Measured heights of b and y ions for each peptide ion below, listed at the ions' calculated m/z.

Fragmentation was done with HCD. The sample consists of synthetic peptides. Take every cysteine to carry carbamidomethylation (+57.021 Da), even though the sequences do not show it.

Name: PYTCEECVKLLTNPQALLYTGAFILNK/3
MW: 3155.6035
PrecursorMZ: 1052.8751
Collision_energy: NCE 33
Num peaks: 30
147.113 29 y(1)
244.166 5 y(4)²⁺
261.123 81 b(2)
261.156 100 y(2)
362.171 60 b(3)
374.240 89 y(3)
487.324 47 y(4)
522.202 19 b(4)
634.392 38 y(5)
640.786 23 b(10)²⁺
651.244 33 b(5)
705.429 14 y(6)
762.451 58 y(7)
780.287 54 b(6)
804.873 17 b(13)²⁺
863.499 67 y(8)
917.429 6 b(15)²⁺
940.318 45 b(7)
952.948 13 b(16)²⁺
1026.562 92 y(9)
1039.386 53 b(8)
1139.646 50 y(10)
1167.481 20 b(9)
1280.565 24 b(10)
1323.767 36 y(12)
1393.649 18 b(11)
1494.697 8 b(12)
1548.878 22 y(14)
1608.740 20 b(13)
1662.921 6 y(15)

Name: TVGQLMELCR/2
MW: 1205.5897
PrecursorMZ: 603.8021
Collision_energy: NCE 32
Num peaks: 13
175.119 9 y(1)
201.123 37 b(2)
258.145 4 b(3)
335.150 8 y(2)
386.203 5 b(4)
448.234 11 y(3)
499.287 2 b(5)
577.276 21 y(4)
708.317 51 y(5)
821.401 44 y(6)
949.459 7 y(7)
1006.481 100 y(8)
1105.549 2 y(9)

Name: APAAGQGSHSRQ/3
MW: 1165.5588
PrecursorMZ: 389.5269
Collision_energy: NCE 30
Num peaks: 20
147.076 13 y(1)
169.097 45 b(2)
240.134 14 b(3)
264.138 15 y(4)²⁺
303.178 6 y(2)
307.654 4 y(5)²⁺
336.165 10 y(6)²⁺
390.210 82 y(3)
400.194 13 y(7)²⁺
428.705 65 y(8)²⁺
464.223 76 y(9)²⁺
499.742 100 y(10)²⁺
527.268 28 y(4)
548.268 16 y(11)²⁺
614.300 14 y(5)
671.322 56 y(6)
799.381 10 y(7)
856.402 24 y(8)
927.439 7 y(9)
998.476 4 y(10)

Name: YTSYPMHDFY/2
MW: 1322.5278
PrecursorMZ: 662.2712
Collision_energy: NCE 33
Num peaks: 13
182.081 29 y(1)
265.118 36 b(2)
329.150 5 y(2)
352.150 6 b(3)
405.168 7 y(6)²⁺
444.177 3 y(3)
581.235 53 y(4)
712.276 9 y(5)
809.329 100 y(6)
972.392 20 y(7)
1059.424 23 y(8)
1142.461 4 b(9)
1160.472 8 y(9)

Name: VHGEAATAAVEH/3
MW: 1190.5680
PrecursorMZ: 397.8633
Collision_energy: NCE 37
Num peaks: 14
156.077 100 y(1)
237.135 40 b(2)
247.622 1 b(5)²⁺
285.119 30 y(2)
294.156 11 b(3)
384.188 16 y(3)
385.196 3 y(8)²⁺
423.199 15 b(4)
455.225 22 y(4)
494.236 24 b(5)
526.262 9 y(5)
565.273 12 b(6)
627.310 1 y(6)
666.321 2 b(7)

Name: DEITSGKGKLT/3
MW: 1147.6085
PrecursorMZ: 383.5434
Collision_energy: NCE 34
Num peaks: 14
120.066 54 y(1)
233.150 14 y(2)
245.077 56 b(2)
273.684 3 y(5)²⁺
302.195 20 y(6)²⁺
345.711 72 y(7)²⁺
361.245 6 y(3)
396.235 100 y(8)²⁺
418.266 21 y(4)
452.777 16 y(9)²⁺
546.361 6 y(5)
603.382 18 y(6)
690.414 32 y(7)
791.462 21 y(8)